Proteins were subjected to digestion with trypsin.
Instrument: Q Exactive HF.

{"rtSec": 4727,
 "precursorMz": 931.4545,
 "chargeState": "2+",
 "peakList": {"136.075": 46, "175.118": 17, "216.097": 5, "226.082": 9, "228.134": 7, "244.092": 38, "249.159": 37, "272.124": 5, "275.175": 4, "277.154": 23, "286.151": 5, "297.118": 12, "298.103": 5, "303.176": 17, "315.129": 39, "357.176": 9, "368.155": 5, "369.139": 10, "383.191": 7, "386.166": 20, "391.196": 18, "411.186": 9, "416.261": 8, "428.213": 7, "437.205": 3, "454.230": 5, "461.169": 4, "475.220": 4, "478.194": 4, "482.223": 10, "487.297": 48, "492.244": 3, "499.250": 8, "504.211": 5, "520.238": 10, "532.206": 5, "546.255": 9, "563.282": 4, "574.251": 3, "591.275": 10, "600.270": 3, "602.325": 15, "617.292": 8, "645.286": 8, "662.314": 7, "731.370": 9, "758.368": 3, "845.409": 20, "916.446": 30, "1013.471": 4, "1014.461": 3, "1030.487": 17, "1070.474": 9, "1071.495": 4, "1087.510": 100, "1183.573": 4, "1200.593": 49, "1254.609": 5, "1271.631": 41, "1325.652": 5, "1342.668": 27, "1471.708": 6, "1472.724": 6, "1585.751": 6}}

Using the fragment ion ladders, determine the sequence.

With m/z 931.4545 and charge 2+, the precursor has a neutral mass of 1860.894 Da.

The y ladder begins at 19.018 (water plus a proton) and is read from the C-terminus:
y1 175.118: +156.100 = R
y2 303.176: +128.058 = Q
y3 416.261: +113.085 = L/I
y4 487.297: +71.036 = A
y5 602.325: +115.028 = D
y6 731.370: +129.045 = E
y7 845.409: +114.039 = N
y8 916.446: +71.037 = A
y9 1030.487: +114.041 = N
y10 1087.510: +57.023 = G
y11 1200.593: +113.083 = L/I
y12 1271.631: +71.038 = A
y13 1342.668: +71.037 = A
y14 1471.708: +129.040 = E
y15 1585.751: +114.043 = N
Interval from the last y ion to the full peptide (MH+): 276.15 = possibly L/I + Y

We read the b series from the N-terminus, starting from a proton (1.007):
b2 277.154: +276.147 = possibly L/I + Y
b3 391.196: +114.042 = N
b4 520.238: +129.042 = E
b5 591.275: +71.037 = A
b6 662.314: +71.039 = A

Result: <276.147>NEAALGNANEDALQR, incomplete where a mass is shown. Any L could be I.

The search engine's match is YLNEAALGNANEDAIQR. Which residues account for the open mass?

276.147: YL, 276.147 by calculation
The whole peptide comes to 1860.897 Da, against 1860.894 measured.

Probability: 99%
Peaks accounted for:
y10: 1087.510
y11: 1200.593
y4: 487.297
imm(Y): 136.075
y12: 1271.631
int. NEA: 315.129
int. NE: 244.092
a2: 249.159
y8: 916.446
y13: 1342.668
b2: 277.154
int. NEAA: 386.166
y7: 845.409
b3: 391.196
y2: 303.176
y1: 175.118
y9: 1030.487
y5: 602.325
int. NEA-H2O: 297.118
b4: 520.238
b5: 591.275
int. LNE: 357.176
int. NE-H2O: 226.082
y6: 731.370
y10-NH3: 1070.474
y3: 416.261
b6-NH3: 645.286
int. LN: 228.134
int. LNEA: 428.213
b6: 662.314
y15: 1585.751
y14 13C: 1472.724
y14: 1471.708
y2-NH3: 286.151
y12-NH3: 1254.609
int. NE-CO: 216.097
int. EAA: 272.124
y13-NH3: 1325.652
y11-NH3: 1183.573
y9-NH3: 1013.471
a5: 563.282
a4: 492.244
b5-NH3: 574.251
b7-NH3: 758.368